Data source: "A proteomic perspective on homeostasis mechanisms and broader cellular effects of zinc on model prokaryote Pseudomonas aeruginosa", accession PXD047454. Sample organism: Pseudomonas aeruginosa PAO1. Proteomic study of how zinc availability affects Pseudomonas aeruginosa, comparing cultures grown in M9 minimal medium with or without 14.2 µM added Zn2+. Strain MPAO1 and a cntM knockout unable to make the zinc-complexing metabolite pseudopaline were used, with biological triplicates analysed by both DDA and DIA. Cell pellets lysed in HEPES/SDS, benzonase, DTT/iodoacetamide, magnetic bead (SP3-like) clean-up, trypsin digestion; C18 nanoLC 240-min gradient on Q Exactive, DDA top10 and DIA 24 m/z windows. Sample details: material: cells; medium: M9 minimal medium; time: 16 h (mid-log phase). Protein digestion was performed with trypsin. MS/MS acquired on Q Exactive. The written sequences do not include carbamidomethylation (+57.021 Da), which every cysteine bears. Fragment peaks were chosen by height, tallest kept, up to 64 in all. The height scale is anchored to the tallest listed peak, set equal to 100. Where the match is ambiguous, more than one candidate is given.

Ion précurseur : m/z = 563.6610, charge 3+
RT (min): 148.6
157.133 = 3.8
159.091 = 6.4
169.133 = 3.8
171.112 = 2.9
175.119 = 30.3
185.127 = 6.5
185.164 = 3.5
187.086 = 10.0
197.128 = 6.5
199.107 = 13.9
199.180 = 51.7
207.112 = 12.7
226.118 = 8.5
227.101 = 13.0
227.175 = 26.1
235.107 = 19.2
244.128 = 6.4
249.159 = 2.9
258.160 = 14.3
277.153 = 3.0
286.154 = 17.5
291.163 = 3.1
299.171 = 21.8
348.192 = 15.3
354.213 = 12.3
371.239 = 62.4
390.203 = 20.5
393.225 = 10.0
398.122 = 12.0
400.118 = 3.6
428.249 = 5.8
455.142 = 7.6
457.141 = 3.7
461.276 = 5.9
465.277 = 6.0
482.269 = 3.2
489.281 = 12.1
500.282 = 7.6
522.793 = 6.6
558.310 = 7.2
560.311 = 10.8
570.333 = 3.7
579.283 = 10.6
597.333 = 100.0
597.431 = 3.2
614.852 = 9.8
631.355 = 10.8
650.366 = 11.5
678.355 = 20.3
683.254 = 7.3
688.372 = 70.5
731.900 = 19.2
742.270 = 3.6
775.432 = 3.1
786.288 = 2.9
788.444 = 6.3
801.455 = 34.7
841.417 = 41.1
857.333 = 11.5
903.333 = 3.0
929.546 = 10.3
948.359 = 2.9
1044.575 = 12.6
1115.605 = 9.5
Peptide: ILYALADKLGAAVGASR (confident, 99%)
Molecular formula: C76H129N21O22 | Precursor mass error: -0.6 ppm | Matched intensity: 52% | Cleavages seen: 14 of 16 | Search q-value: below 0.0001 | From protein: Electron transfer flavoprotein subunit alpha (etfA, Q9HZP7) | Protein's organism: Pseudomonas aeruginosa | Residues the ladder does not order: G14-S16
Ion assignments:
  175.119 y1 +R
  390.203 y4 +GAS
  489.281 y5 +V
  560.311 y6 +A
  631.355 y7 +A
  688.372 y8 +G
  801.455 y9 +L
  929.546 y10 +K
  465.277 y10++
  1044.575 y11 +D
  522.793 y11++
  1115.605 y12 +A
  558.310 y12++
  614.852 y13++ +L
  650.366 y14++ +A
  731.900 y15++ +Y
  788.444 y16++ +L
  227.175 b2 +IL
  461.276 b4 +YA
  199.180 a2
  157.133 int(AL-CO)
  171.112 int(LG)
  185.127 int(AL)
  207.112 int(YA-CO)
  235.107 int(YA)
  244.128 int(DK)
  249.159 int(LY-CO)
  277.153 int(LY)
  299.171 int(GAAV)
  348.192 int(LYA)
  428.249 int(LADK)
Further peaks fit a co-eluting peptide: VWYVADAFR, charge 2, m/z 563.79; its peaks: b2 286.154, y3 393.225, y5 579.283, y6 678.355, y7 841.417